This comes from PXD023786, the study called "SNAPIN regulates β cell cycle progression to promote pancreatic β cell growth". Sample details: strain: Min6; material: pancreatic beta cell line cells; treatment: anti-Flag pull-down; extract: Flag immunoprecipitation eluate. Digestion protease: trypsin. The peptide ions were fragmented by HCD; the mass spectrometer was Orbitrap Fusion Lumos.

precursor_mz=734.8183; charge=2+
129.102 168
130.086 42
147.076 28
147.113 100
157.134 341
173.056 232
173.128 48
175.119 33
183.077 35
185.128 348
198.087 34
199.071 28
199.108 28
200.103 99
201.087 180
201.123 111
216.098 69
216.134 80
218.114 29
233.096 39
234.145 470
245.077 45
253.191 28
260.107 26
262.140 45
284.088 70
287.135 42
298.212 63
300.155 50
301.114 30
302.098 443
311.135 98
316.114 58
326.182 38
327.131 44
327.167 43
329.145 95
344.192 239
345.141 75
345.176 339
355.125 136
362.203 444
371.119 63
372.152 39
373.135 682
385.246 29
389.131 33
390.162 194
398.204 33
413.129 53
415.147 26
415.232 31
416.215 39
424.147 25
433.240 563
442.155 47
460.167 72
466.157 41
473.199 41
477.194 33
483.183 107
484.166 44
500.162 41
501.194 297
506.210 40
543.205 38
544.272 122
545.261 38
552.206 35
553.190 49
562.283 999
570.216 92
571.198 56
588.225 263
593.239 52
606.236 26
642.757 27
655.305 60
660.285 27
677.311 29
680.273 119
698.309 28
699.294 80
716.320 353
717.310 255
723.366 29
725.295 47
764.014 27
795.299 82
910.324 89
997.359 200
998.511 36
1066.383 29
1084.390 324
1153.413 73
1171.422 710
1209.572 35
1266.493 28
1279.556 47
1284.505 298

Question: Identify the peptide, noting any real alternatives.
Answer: AIISSSDDSSDEDK (confident, 99%)

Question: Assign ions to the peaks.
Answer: 1171.42 (y11); 185.13 (b2); 157.13 (a2); 1084.39 (y10); 1284.51 (y12); 997.36 (y9); 129.10 (y1-H2O); 680.27 (y6); 147.11 (y1); 910.32 (y8); 795.30 (y7); 699.29 (y13++); 1153.41 (y11-H2O); 298.21 (b3); 593.24 (y5); 262.14 (y2); 130.09 (y1-NH3); 506.21 (y4); 1066.38 (y10-H2O); 385.25 (b4); 1266.49 (y12-H2O); 642.76 (y12++)

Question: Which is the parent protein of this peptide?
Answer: RNA polymerase-associated protein CTR9 homolog (Ctr9, Q62018), residues 1012 to 1025.